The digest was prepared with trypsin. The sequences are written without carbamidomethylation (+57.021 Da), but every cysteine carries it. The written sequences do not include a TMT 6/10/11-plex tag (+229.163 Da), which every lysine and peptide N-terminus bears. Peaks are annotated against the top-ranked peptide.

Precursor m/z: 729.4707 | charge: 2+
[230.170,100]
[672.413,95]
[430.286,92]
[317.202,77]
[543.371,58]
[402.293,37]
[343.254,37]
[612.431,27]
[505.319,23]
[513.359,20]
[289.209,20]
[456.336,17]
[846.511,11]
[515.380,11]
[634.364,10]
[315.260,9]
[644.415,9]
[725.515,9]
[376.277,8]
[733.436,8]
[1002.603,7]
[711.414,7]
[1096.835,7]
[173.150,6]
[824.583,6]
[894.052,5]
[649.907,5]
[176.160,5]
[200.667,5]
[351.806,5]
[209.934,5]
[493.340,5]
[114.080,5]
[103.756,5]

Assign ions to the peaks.
230.170: intact tag
315.260: a1
343.254: b1
376.277: y1
456.336: b2
505.319: y2
513.359: b3
612.431: b4
634.364: y3
725.515: b5
733.436: y4
824.583: b6
846.511: y5
1002.603: y7

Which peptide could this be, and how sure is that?
LLGVIVEEK, probability 0.99

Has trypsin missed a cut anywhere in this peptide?
Zero missed sites.

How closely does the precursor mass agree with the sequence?
Calculation gives m/z 729.4708, hence an error of -0.1 ppm.

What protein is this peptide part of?
Tyrosine-protein kinase CSK (CSK, P41240), residues 251 to 259.